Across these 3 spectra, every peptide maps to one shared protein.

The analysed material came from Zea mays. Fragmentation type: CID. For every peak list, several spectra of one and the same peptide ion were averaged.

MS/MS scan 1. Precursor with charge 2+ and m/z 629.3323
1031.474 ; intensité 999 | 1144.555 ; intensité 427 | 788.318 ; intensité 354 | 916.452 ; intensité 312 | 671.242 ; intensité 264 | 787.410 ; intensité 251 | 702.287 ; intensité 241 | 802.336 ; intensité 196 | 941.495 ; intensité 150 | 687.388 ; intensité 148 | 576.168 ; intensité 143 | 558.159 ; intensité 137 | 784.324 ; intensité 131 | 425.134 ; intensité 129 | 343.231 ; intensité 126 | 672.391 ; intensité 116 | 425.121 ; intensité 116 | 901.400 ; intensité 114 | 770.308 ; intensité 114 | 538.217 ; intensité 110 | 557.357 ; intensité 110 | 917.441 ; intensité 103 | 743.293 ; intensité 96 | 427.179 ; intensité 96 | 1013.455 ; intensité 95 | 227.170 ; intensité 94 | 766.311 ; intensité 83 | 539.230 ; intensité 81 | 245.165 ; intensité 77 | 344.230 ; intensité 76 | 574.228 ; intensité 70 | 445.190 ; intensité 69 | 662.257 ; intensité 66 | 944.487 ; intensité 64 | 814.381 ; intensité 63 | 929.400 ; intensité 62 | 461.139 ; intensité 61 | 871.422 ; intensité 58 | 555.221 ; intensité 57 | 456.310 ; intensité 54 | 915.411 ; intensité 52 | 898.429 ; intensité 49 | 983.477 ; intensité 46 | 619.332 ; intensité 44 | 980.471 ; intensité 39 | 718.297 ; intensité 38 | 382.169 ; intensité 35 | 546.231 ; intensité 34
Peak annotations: 1031.474 (y9); 1144.555 (y10); 916.452 (y8); 787.410 (y7); 802.336 (b7); 784.324 (b7-H2O); 343.231 (y3); 672.391 (y6); 557.357 (y5); 917.441 (y8 iso1); 1013.455 (y9-H2O); 227.170 (b2); 445.190 (int DDTL); 461.139 (int EDDT); 456.310 (y4); 915.411 (b8); 898.429 (y8-H2O)
Sequence: ILDEDDTLVPK
Assignment confidence: almost certain, 99%
Other candidates: nothing close

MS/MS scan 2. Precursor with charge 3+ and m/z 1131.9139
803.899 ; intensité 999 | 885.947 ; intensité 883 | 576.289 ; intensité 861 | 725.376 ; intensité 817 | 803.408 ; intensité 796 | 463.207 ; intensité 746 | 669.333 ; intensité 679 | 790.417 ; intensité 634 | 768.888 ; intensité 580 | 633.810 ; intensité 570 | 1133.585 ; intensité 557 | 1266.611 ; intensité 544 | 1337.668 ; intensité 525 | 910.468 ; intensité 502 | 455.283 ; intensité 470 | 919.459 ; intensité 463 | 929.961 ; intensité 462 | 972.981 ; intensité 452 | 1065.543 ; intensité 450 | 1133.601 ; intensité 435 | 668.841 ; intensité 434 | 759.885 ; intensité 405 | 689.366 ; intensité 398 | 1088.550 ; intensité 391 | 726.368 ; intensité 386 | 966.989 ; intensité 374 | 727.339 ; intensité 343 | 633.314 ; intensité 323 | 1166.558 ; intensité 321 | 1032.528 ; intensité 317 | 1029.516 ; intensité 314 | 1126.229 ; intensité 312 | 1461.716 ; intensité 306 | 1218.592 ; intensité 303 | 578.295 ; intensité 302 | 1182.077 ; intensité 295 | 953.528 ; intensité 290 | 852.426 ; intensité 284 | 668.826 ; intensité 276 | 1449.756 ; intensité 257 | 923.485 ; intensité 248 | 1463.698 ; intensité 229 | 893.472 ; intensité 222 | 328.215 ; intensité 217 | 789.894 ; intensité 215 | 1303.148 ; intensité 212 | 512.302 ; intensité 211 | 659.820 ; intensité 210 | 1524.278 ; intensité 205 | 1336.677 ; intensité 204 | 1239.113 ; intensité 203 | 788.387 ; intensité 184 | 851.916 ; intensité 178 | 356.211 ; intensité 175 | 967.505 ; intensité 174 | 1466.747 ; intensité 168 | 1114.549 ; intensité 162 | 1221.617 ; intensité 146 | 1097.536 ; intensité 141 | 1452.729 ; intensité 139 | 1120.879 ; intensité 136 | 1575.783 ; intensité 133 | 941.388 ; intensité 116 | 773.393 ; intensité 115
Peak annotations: 885.947 (y16 2+); 576.289 (y5); 463.207 (y4); 790.417 (y7); 455.283 (b4); 919.459 (y8); 972.981 (y18 2+); 689.366 (y6); 1166.558 (b11); 1032.528 (y9); 1029.516 (y19 2+); 1126.229 (precursor-NH3 3+); 1461.716 (y13); 1218.592 (y11); 852.426 (b8); 1449.756 (b14); 923.485 (b9); 328.215 (a3); 512.302 (b5); 1336.677 (b13); 356.211 (b3); 1114.549 (y21 2+); 1575.783 (y30-NH3 2+); 773.393 (y7-NH3)
Sequence: ILEVGPENADQVALSSPVLNEGELETLLNDSK
Assignment confidence: almost certain, 99%
Other candidates: nothing close

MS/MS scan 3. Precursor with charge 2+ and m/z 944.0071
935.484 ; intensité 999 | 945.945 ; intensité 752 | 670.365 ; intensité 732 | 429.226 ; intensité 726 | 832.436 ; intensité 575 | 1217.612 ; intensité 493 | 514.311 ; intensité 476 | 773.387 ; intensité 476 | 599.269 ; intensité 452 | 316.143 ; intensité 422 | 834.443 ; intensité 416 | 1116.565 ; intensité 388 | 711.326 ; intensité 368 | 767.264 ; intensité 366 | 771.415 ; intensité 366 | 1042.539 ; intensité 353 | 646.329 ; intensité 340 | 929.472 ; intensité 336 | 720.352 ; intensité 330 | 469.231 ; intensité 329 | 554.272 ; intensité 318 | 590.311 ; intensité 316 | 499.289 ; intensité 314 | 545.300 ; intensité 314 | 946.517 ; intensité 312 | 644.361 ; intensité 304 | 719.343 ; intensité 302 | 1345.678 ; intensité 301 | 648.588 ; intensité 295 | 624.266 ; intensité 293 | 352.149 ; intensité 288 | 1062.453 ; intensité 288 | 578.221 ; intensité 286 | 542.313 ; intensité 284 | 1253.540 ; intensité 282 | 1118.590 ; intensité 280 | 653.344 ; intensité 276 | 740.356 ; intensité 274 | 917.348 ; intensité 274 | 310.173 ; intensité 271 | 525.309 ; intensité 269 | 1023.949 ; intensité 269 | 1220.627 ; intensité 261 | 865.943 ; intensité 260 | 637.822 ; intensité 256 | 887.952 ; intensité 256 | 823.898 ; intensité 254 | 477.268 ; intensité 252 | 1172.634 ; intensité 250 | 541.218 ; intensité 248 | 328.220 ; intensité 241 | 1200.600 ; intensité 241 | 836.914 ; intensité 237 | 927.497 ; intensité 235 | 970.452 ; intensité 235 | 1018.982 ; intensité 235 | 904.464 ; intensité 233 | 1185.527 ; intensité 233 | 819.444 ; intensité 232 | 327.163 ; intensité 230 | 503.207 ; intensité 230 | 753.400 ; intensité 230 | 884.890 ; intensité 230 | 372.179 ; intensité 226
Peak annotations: 935.484 (precursor-NH3 2+); 670.365 (b6); 429.226 (b4); 832.436 (y7); 1217.612 (y11); 514.311 (a5); 316.143 (int TVD); 1116.565 (y10); 771.415 (b7); 1042.539 (y9-NH3); 590.311 (y5); 719.343 (y6); 1345.678 (y12); 542.313 (b5); 653.344 (b6-NH3); 1200.600 (y11-NH3); 836.914 (y15 2+); 753.400 (b7-H2O)
Sequence: ITVDLQTGQVLENTEVK
Assignment confidence: almost certain, 99%
Other candidates: nothing close

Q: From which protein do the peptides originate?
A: Ferredoxin-dependent glutamate synthase, chloroplastic (GLSF, P23225).